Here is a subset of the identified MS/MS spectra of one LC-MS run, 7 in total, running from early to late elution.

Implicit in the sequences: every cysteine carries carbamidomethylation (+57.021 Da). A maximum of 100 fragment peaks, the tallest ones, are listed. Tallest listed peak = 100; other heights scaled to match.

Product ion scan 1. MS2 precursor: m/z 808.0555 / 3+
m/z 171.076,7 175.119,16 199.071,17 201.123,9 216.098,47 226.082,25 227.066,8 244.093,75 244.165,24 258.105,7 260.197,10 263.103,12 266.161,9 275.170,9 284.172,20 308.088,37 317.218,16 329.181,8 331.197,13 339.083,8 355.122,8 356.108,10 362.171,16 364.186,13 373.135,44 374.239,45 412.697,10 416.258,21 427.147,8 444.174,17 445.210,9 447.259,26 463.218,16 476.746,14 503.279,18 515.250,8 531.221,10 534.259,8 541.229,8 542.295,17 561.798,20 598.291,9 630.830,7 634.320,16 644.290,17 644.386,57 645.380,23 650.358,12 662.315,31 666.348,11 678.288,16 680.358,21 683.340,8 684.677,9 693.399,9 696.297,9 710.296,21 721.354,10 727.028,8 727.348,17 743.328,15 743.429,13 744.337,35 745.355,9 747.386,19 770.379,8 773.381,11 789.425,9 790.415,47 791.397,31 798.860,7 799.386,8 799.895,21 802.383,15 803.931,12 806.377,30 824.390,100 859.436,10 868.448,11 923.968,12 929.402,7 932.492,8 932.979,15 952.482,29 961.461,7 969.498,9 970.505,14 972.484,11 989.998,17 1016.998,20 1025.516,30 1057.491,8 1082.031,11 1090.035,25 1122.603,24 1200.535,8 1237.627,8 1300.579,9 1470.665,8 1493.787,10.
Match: NEEADQEIKQDGIKPEENAHK (confidence 0.99)
Precursor mass error: +1.6 ppm
Bond coverage: 15 of 20
Order not fixed by the main ion series: N1-E2, G12-I13, E17-A19, H20-K21
Fragment annotation:
216.098 a(2)
226.082 b(2)-H2O
227.066 b(2)-NH3
244.093 b(2)
266.161 y(2)-H2O
284.172 y(2)
355.122 b(3)-H2O
356.108 b(3)-NH3
373.135 b(3)
412.697 y(7)++
427.147 b(4)-NH3
444.174 b(4)
476.746 y(8)++
541.229 PEENA internal
561.798 y(10)++
598.291 y(5)
678.288 PEENAH internal
683.340 y(12)++
727.028 y(19)+++
727.348 y(6)
747.386 y(13)++
799.895 b(14)++
802.383 p-NH3+++
803.931 y(14)++
806.377 y(7)-H2O
824.390 y(7)
859.436 y(15)-H2O++
868.448 y(15)++
923.968 y(16)-NH3++
929.402 b(8)
932.492 y(16)++
952.482 y(8)
989.998 y(17)++
1016.998 y(18)-NH3++
1025.516 y(18)++
1057.491 b(9)
1090.035 y(19)++
1122.603 y(10)
1237.627 y(11)
1300.579 b(11)
1470.665 b(13)
1493.787 y(13)

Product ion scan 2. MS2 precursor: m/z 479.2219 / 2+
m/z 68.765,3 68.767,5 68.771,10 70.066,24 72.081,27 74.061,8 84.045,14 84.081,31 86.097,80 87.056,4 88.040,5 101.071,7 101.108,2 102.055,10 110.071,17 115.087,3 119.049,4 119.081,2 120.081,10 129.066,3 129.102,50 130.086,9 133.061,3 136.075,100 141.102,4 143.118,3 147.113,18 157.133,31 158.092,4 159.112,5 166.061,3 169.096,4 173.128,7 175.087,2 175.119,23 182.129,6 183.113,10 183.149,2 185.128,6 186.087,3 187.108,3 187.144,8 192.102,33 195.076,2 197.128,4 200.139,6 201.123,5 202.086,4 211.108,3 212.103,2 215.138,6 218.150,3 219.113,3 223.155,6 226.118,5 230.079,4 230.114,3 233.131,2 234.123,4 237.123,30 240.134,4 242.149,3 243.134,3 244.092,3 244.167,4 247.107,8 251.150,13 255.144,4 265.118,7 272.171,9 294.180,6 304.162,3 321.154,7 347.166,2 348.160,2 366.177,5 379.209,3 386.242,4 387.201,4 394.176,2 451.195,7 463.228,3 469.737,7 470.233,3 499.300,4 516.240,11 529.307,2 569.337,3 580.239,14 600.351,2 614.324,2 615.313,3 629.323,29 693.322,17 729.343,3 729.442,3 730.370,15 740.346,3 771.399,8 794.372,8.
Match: YTLEM[Oxidation]ER (confidence 0.99)
Precursor mass error: +2.0 ppm
Bond coverage: 6 of 6
Order not fixed by the main ion series: none
Fragment annotation:
74.061 immonium T
84.045 immonium E-H2O
86.097 immonium L/I
102.055 immonium E
136.075 immonium Y
158.092 y(1)-NH3
175.119 y(1)
237.123 a(2)
247.107 b(2)-H2O
265.118 b(2)
304.162 y(2)
347.166 y(5)++
387.201 y(3)-CH4SO
451.195 y(3)
516.240 y(4)-CH4SO
580.239 y(4)
629.323 y(5)-CH4SO
693.322 y(5)
730.370 y(6)-CH4SO
794.372 y(6)

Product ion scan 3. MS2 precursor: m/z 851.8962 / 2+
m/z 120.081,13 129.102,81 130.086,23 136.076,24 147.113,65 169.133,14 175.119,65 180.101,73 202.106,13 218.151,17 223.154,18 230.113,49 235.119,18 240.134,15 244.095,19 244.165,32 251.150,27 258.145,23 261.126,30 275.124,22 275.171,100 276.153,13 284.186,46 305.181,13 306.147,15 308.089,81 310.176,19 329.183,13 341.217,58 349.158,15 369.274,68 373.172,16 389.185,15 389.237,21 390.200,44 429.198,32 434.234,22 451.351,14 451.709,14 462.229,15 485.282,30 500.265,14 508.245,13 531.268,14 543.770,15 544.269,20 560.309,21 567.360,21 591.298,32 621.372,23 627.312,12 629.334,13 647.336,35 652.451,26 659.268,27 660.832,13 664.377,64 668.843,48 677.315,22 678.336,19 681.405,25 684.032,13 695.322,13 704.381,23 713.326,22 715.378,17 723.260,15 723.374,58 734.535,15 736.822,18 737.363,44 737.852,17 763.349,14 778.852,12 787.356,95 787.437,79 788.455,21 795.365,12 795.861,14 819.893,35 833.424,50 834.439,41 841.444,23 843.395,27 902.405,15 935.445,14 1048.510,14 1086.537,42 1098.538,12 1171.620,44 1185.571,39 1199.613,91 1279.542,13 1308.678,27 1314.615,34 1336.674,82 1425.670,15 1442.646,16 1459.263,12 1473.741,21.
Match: LM[Oxidation]QESEQHLSDIEK (confidence 0.90)
Precursor mass error: -5.9 ppm
Bond coverage: 11 of 13
Order not fixed by the main ion series: E6-Q7, S10-D11
Fragment annotation:
129.102 y(1)-H2O
130.086 y(1)-NH3
147.113 y(1)
258.145 y(2)-H2O
261.126 b(2)
276.153 y(2)
389.185 b(3)
389.237 y(3)
591.298 y(5)
704.381 y(6)
713.326 y(12)-NH3++
778.852 b(13)++
795.365 y(13)++
795.861 y(13)++ isotope
841.444 y(7)
843.395 p-NH3++
1048.510 b(9)-CH4SO
1098.538 y(9)
1185.571 y(10)
1314.615 y(11)

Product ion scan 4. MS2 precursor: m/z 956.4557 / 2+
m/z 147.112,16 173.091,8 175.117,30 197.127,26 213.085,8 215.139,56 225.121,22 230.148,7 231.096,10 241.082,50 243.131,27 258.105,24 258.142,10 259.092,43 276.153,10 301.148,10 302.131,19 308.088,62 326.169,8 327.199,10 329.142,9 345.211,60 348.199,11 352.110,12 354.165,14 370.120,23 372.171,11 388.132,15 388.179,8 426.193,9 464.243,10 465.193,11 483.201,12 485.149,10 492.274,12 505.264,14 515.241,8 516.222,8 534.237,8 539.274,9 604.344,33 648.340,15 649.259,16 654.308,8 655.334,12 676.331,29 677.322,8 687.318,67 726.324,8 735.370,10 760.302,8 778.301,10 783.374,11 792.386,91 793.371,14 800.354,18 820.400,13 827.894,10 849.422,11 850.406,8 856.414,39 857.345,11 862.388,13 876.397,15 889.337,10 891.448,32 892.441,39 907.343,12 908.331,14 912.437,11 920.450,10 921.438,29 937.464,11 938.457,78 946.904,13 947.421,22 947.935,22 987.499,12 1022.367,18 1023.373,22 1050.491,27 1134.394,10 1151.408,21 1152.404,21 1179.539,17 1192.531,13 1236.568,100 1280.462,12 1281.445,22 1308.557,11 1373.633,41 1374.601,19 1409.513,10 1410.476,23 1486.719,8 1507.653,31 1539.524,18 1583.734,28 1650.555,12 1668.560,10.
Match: AEGAPLHGEETTDVSAATR (confidence 0.99)
Precursor mass error: -0.1 ppm
Bond coverage: 13 of 18
Order not fixed by the main ion series: A1-E2, T12-D13, S15-T18
Fragment annotation:
173.091 a(2)
175.117 y(1)
258.105 b(3)
258.142 VSA internal
301.148 a(4)
302.131 DVS internal
329.142 b(4)
348.199 PLH internal
426.193 b(5)
505.264 y(5)
539.274 b(6)
604.344 y(6)
648.340 a(7)
676.331 b(7)
687.318 y(13)++
783.374 y(15)-H2O++
792.386 y(15)++
820.400 y(8)
827.894 y(16)++
856.414 y(17)++
862.388 b(9)
912.437 y(18)-NH3++
921.438 y(9)
947.935 p-NH3++
1050.491 y(10)
1179.539 y(11)
1236.568 y(12)
1308.557 b(13)
1373.633 y(13)
1486.719 y(14)
1583.734 y(15)
Likely also present: ELEEEEEDEEDEEEK (2+), giving y(1) 147.112, b(2) 243.131, y(2) 276.153, b(3) 372.171, y(4) 534.237, y(5) 649.259, y(6) 778.301, y(7) 907.343, y(8) 1022.367, y(9) 1151.408

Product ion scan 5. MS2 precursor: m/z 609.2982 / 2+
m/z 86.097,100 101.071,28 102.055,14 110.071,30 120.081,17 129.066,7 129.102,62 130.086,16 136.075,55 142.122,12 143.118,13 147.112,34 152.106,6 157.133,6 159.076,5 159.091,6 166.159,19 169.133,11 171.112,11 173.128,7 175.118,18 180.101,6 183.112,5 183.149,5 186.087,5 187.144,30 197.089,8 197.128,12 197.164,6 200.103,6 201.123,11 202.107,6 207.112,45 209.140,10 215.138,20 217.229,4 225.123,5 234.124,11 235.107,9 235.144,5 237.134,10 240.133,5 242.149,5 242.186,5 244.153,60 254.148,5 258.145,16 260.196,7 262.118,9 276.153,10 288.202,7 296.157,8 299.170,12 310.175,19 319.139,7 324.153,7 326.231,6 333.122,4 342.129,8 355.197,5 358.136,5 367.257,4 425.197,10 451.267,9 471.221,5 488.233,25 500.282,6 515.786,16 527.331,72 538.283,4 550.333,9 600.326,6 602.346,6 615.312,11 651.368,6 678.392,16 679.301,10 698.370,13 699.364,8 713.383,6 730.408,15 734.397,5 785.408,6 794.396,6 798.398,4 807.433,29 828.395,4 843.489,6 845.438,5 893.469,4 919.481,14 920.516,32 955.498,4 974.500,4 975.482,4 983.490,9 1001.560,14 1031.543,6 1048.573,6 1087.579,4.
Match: AYGQM[Oxidation]LLDYK (confidence 0.99)
Precursor mass error: +1.7 ppm
Bond coverage: 7 of 9
Order not fixed by the main ion series: A1-Y2, G3-Q4
Fragment annotation:
86.097 immonium L/I
101.071 immonium Q
129.102 y(1)-H2O
130.086 y(1)-NH3
136.075 immonium Y
147.112 y(1)
207.112 a(2)
235.107 b(2)
310.175 y(2)
333.122 GQM[Oxidation] internal
425.197 y(3)
538.283 y(4)
651.368 y(5)
798.398 y(6)
919.481 y(8)-CH4SO
983.490 y(8)
Likely also present: VAQLEQVYIR (2+), giving b(2) 171.112, y(1) 175.118, y(2) 288.202, b(3) 299.170, y(3) 451.267, y(4) 550.333, y(5) 678.392, y(6) 807.433, y(7) 920.516, y(8) 1048.573

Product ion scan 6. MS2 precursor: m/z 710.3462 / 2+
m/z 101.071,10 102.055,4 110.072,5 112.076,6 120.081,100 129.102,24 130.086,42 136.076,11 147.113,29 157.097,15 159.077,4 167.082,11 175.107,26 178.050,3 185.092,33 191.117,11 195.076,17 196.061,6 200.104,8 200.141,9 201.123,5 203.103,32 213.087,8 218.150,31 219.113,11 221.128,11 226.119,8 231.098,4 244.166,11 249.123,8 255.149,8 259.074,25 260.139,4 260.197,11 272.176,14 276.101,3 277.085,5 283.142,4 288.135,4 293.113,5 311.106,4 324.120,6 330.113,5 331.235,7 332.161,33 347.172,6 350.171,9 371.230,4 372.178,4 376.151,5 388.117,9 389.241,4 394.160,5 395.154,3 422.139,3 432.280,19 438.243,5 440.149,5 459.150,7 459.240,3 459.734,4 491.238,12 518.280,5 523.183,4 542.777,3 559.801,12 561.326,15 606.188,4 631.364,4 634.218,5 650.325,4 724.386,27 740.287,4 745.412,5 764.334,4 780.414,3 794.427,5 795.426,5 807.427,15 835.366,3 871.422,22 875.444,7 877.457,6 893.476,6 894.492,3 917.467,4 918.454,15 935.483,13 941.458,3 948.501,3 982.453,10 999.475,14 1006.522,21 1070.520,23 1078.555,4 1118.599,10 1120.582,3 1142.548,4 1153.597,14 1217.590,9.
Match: TTFAQM[Oxidation]YETIAK (confidence 0.99)
Precursor mass error: +1.9 ppm
Bond coverage: 10 of 11
Order not fixed by the main ion series: none
Fragment annotation:
101.071 immonium Q
102.055 immonium E
120.081 immonium F
129.102 y(1)-H2O
130.086 y(1)-NH3
136.076 immonium Y
147.113 y(1)
175.107 a(2)
185.092 b(2)-H2O
191.117 FA-CO internal
200.104 AQ internal
200.141 y(2)-H2O
201.123 y(2)-NH3
203.103 b(2)
213.087 ET-H2O internal
218.150 y(2)
219.113 FA internal
221.128 TF-CO internal
231.098 ET internal
249.123 TF internal
276.101 QM[Oxidation] internal
293.113 YE internal
311.106 M[Oxidation]Y internal
331.235 y(3)
332.161 b(3)-H2O
347.172 FAQ internal
350.171 b(3)
376.151 YET-H2O internal
394.160 YET internal
422.139 M[Oxidation]YE-H2O internal
432.280 y(4)
440.149 M[Oxidation]YE internal
491.238 y(8)-H2O++
561.326 y(5)
724.386 y(6)
807.427 y(7)-CH4SO
871.422 y(7)
935.483 y(8)-CH4SO
982.453 y(8)-NH3
999.475 y(8)
1006.522 y(9)-CH4SO
1070.520 y(9)
1217.590 y(10)

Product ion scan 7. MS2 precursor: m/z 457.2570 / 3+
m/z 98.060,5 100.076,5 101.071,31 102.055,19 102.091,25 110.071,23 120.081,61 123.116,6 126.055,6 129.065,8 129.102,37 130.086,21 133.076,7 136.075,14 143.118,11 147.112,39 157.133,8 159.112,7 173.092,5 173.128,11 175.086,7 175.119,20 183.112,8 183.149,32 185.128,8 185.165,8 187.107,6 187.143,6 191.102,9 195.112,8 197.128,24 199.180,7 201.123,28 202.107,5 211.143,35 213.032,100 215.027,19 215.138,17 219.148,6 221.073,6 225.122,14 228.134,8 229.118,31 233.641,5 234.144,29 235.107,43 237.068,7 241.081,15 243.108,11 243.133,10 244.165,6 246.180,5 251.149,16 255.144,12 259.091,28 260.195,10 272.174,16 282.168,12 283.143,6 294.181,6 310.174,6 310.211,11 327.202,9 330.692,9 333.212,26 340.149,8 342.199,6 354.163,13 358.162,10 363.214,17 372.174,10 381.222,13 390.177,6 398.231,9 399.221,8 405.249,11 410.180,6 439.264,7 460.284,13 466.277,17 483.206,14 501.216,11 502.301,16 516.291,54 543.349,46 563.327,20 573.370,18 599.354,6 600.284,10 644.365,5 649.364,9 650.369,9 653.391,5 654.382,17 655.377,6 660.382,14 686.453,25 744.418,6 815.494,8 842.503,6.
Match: ELEEVVQPIVSK (confidence 0.99)
Precursor mass error: -0.6 ppm
Bond coverage: 8 of 11
Order not fixed by the main ion series: E1-L2, V6-Q7, P8-I9
Fragment annotation:
101.071 immonium Q
102.055 a(1)
129.102 y(1)-H2O
130.086 y(1)-NH3
147.112 y(1)
215.138 a(2)
225.122 b(2)-H2O
234.144 y(2)
243.133 b(2)
272.174 y(5)++
310.211 PIV internal
327.202 y(6)-H2O++
333.212 y(3)
340.149 EEV-H2O internal
354.163 b(3)-H2O
358.162 EEV internal
372.174 b(3)
483.206 b(4)-H2O
501.216 b(4)
543.349 y(5)
600.284 b(5)
653.391 y(6)-H2O
654.382 y(6)-NH3
Likely also present: IPPPPPLPPPPPR (3+), giving y(1) 175.119, b(2) 211.143, b(4) 405.249, y(4) 466.277, b(5) 502.301, y(5) 563.327, b(6) 599.354, y(6) 660.382

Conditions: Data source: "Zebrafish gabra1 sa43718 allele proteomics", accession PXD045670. The biological material was derived from Danio rerio. Proteomics of whole brain homogenates from zebrafish larvae carrying the gabra1 sa43718 nonsense allele compared with wildtype siblings. Pools of nine brains per genotype with two biological replicates were analysed to find proteins with abnormal expression after loss of gabra1 function. The sample: material: whole brain homogenate. The digestion used trypsin. Spectra were acquired on Q Exactive.